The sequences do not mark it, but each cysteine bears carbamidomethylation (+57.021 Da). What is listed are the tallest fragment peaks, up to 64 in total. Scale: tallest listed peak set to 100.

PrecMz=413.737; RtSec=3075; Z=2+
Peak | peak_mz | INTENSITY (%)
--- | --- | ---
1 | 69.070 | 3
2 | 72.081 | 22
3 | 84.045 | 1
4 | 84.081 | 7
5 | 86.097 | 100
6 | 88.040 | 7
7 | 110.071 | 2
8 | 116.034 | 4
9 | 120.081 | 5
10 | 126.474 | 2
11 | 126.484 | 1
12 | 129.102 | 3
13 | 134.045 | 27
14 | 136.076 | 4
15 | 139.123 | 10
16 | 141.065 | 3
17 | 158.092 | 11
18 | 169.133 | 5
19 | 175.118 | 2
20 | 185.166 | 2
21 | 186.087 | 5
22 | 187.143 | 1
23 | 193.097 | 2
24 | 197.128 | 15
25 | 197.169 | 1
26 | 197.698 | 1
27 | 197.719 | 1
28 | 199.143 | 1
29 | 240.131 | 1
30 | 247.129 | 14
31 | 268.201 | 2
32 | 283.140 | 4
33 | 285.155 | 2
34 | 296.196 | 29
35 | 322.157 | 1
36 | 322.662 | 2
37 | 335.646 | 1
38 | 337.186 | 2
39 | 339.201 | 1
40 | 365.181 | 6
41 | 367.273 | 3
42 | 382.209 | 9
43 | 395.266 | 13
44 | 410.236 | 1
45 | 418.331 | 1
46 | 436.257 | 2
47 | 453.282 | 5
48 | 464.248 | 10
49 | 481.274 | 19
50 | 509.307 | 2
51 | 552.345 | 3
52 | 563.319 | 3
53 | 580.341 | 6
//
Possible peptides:
* NAPVVVID (99%)
Chemical formula: C37H63N9O12; Calculated mass: 825.4596 Da; Cleavages seen: 6 of 7; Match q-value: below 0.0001; Source protein: Mediator of RNA polymerase II transcription subunit 14 (SMACR_04607, A0A8S9A2J9); Protein's organism: Sordaria macrospora; Precursor neutral mass: 825.459 Da; Residues whose order the peaks leave open: N1-A2
Annotated peaks:
- 72.081: immonium V
- 86.097: immonium L/I
- 88.040: immonium D
- 116.034: y1-H2O
- 134.045: y1
- 158.092: a2
- 169.133: internal PV-CO
- 186.087: b2
- 197.128: internal PV
- 199.143: internal VV
- 247.129: y2
- 283.140: b3
- 296.196: internal PVV
- 365.181: b4-NH3
- 382.209: b4
- 395.266: internal PVVV
- 453.282: a5
- 464.248: b5-NH3
- 481.274: b5
- 563.319: b6-NH3
- 580.341: b6

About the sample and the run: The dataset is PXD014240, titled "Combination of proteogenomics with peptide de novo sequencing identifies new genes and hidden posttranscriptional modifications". The sample was taken from Sordaria macrospora. Sample details: strain: R19027 (wild type); genotype: wild type; genome: PRJNA391581; material: mycelium; time: 7 days; medium: BMM liquid medium; method: trypsin digestion, pH 8. Proteins were proteolysed with trypsin.